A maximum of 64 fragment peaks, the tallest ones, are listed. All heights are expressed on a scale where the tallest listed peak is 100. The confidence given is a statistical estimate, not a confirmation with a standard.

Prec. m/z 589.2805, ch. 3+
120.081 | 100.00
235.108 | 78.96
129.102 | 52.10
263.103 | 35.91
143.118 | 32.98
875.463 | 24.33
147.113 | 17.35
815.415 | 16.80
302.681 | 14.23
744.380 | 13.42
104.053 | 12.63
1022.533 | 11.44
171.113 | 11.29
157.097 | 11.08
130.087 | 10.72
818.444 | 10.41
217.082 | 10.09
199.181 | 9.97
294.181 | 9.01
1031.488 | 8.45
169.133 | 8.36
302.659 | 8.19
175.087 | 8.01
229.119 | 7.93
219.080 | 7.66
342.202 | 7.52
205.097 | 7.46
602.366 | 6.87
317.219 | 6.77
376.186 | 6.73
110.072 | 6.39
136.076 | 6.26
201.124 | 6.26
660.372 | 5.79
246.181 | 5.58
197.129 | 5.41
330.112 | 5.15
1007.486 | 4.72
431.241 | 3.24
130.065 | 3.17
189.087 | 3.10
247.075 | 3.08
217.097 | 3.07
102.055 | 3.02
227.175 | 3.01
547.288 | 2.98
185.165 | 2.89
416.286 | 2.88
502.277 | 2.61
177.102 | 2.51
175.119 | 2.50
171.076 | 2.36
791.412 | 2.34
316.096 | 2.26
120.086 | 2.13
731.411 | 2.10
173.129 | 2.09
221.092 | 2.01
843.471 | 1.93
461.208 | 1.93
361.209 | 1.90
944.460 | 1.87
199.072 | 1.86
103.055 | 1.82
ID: DFLLDMSEAGGQAHFK
P(correct): 99%
PTMs: none; Chemical formula: C78H116N20O25S; Calculated mass: 1764.8141 Da; Intensity explained: 65%; Backbone bonds with an ion: 10 of 15; Observed mass: 1764.820 Da
Fragment assignments:
imm(E) 102.055
imm(M) 104.053
imm(H) 110.072
imm(F) 120.081
y1-H2O 129.102
y1-NH3 130.087
y1 147.113
int SE-CO 189.087
int SE-H2O 199.072
int LL-CO 199.181
int LD-CO 201.124
int SE 217.082
int MS 219.080
int LL 227.175
int LD 229.119
a2 235.108
int DM 247.075
b2 263.103
y2 294.181
int LLD 342.202
b3 376.186
y3 431.241
y4 502.277
y7 744.380
y8 815.415
y9 944.460
y10 1031.488

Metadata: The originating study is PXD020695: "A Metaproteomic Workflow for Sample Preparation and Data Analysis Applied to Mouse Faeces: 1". Methodological study of metaproteomics on mouse faeces, assessing sample preparation (with or without low speed centrifugation to remove debris) and data analysis strategies such as metagenome-derived versus single-organism databases and one- versus two-step searches. Metaproteome results are compared with metagenome taxonomy and function. Recorded for this sample: organism: mouse gut metagenome; material: faeces. The peptides come from proteins digested with trypsin. Peptides were fragmented with HCD and the spectra were recorded on Q Exactive HF.